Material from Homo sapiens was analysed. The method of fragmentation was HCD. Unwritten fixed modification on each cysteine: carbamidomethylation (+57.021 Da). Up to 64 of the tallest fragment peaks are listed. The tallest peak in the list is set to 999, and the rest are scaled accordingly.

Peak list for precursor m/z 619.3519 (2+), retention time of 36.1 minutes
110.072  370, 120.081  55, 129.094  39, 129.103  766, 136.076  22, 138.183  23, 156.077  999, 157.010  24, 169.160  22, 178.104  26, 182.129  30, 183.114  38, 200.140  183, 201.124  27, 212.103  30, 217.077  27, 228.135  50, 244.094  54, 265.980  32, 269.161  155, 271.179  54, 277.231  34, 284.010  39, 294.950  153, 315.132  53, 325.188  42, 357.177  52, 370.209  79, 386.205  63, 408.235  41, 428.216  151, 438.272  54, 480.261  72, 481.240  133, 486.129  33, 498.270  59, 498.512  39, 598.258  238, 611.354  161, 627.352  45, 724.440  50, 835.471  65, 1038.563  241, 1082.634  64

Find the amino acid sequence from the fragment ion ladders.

Precursor at m/z 619.3519 and 2+, hence neutral mass 1236.689 Da.

Beginning at water plus a proton (19.018), read the y ions from the C-terminus:
y1 156.077: +137.059 = H
y2 269.161: +113.084 = L/I
y3 370.209: +101.048 = T
y4 498.270: +128.061 = Q
y5 611.354: +113.084 = L/I
y6 724.440: +113.086 = L/I
y? 1038.563: +314.123 = a gap that may be Q + W (this step gives no order)
From the final y ion to the full peptide (MH+): 199.13 = a gap that may be A + K (this step gives no order)

Reading from the N-terminal end, the b series starts at a proton (1.007):
b2 200.140: +199.133 = a gap that may be A + K (this step gives no order)
b3 271.179: +71.039 = A
b4 386.205: +115.026 = D
b6 627.352: +241.147 = a gap that may be L/I + Q (this step gives no order)
b? 1082.634: +455.282 = a gap, not read here
The last b ion falls 137.05 short of MH+ minus water, which corresponds to H

Between the cleavages of b 386.205 and y 724.440, by the precursor mass: 128.06 = Q

So far the sequence reads [199.133]ADQLLQTLH, with masses in place of the unread parts. L is written for L/I.

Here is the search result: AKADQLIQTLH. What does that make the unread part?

AK weighs 199.132, for the gap of 199.133.
The whole peptide comes to 1236.683 Da, against 1236.689 measured.

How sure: 99%
Annotated peaks: 110.072 is H immonium, 156.077 is y1, 182.129 is b2-H2O, 183.114 is b2-NH3, 200.140 is b2, 244.094 is internal DQ, 269.161 is y2, 271.179 is b3, 315.132 is internal ADQ, 357.177 is internal DQL, 370.209 is y3, 386.205 is b4, 428.216 is internal ADQL, 480.261 is y4-H2O, 481.240 is y4-NH3, 498.270 is y4, 611.354 is y5, 627.352 is b6, 724.440 is y6, 835.471 is y7-NH3, 1038.563 is y9, 1082.634 is b10